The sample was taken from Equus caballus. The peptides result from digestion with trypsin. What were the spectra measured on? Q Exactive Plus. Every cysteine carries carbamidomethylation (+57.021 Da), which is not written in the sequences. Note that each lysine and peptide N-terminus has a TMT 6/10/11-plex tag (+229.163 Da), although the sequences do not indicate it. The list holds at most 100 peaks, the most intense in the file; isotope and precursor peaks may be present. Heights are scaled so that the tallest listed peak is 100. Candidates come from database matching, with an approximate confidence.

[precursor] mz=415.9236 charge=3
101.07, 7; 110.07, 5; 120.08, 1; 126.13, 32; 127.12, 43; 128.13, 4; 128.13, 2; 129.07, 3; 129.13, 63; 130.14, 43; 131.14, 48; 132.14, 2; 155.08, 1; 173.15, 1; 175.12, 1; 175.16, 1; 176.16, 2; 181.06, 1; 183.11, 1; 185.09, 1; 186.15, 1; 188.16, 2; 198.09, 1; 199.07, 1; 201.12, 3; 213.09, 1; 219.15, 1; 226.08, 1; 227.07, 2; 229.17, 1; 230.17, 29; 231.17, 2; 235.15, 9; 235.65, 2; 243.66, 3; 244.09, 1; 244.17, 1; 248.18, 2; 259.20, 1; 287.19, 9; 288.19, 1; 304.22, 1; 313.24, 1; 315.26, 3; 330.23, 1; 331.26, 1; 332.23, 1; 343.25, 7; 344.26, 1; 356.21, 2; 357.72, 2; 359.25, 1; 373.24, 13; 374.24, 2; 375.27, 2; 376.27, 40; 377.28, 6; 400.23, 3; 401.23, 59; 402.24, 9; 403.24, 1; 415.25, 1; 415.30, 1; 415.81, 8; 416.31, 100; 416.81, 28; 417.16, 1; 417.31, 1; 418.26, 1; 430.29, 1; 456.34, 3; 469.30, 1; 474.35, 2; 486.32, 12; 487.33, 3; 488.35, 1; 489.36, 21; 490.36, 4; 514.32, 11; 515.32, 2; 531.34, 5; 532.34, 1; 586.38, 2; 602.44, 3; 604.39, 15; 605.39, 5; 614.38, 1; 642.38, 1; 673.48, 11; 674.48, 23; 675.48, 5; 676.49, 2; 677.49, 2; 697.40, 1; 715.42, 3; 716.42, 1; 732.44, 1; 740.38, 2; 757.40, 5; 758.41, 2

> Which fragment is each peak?
101.07 imm Q, 126.13 reporter ion, 127.12 reporter ion, 128.13 reporter ion, 128.13 reporter ion, 129.13 reporter ion, 130.14 reporter ion, 131.14 reporter ion, 132.14 reporter ion M+1, 230.17 whole tag, 231.17 whole tag M+1, 244.09 int. QD, 259.20 a_1, 287.19 b_1, 288.19 b_1 M+1, 357.72 y_4-H2O 2+, 359.25 y_1-NH3, 373.24 a_2, 374.24 a_2 M+1, 376.27 y_1, 377.28 y_1 M+1, 401.23 b_2, 402.24 b_2 M+1, 403.24 b_2 M+2, 486.32 a_3, 487.33 a_3 M+1, 489.36 y_2, 490.36 y_2 M+1, 514.32 b_3, 515.32 b_3 M+1, 586.38 y_3-H2O, 604.39 y_3, 605.39 y_3 M+1, 614.38 a_4, 642.38 b_4, 715.42 y_4-NH3, 716.42 y_4-NH3 M+1, 732.44 y_4, 740.38 b_5-NH3, 757.40 b_5, 758.41 b_5 M+1

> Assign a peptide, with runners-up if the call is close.
GNIQDLK (high, 99%)

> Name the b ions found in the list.
b1, b2, b3, b4 and b5.

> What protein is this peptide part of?
BPI fold containing family A member 2 (BPIFA2, F7DU87), residues 107 to 113 (shared; other genes: 2).